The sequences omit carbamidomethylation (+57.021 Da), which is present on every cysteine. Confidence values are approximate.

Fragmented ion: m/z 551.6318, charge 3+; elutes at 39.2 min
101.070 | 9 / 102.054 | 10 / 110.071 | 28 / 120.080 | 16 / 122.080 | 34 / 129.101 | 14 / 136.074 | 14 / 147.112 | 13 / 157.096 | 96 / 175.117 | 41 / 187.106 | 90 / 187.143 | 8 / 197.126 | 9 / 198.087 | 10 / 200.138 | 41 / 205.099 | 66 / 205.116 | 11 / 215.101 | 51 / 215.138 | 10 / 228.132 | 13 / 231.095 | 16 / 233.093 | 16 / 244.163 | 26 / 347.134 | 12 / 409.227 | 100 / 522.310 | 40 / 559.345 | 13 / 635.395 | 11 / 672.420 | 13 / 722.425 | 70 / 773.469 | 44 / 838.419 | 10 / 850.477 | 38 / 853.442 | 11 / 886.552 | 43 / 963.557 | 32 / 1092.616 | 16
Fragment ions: 101.070 (Imm-Q), 102.054 (Imm-E), 110.071 (Imm-H), 175.117 (y_1), 187.143 (int(IT-CO)), 197.126 (int(IT-H2O)), 200.138 (int(NI-CO)), 205.099 (a_2), 205.116 (y_3++), 215.138 (int(IT)), 228.132 (int(NI)), 231.095 (int(TE)), 233.093 (b_2), 347.134 (b_3), 409.227 (y_3), 522.310 (y_4), 635.395 (y_5), 722.425 (y_6), 850.477 (y_7), 963.557 (y_8), 1092.616 (y_9)
Suggested sequence: TMNITEIQSLLPHR [0.99]
Mods: none
Calculated mass: 1651.8716 Da
Intensity explained: 55%
Cleavages seen: 10 of 13
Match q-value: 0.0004
Protein: 3-hydroxyacyl-[acyl-carrier-protein] dehydratase FabZ (fabZ, Q9KPW3)
Protein positions: 10-23
Neutral mass: 1651.874 Da

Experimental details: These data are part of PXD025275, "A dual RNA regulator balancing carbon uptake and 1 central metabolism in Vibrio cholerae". Species of origin: Vibrio cholerae O1 biovar El Tor str. N16961. Experimental condition: material: cell lysate immunoprecipitate; genotype: wild type with empty vector control; treatment: anti-FLAG pull-down; medium: LB; time: mid-log phase. The enzyme used for digestion was trypsin. Instrument: Q Exactive Plus, HCD.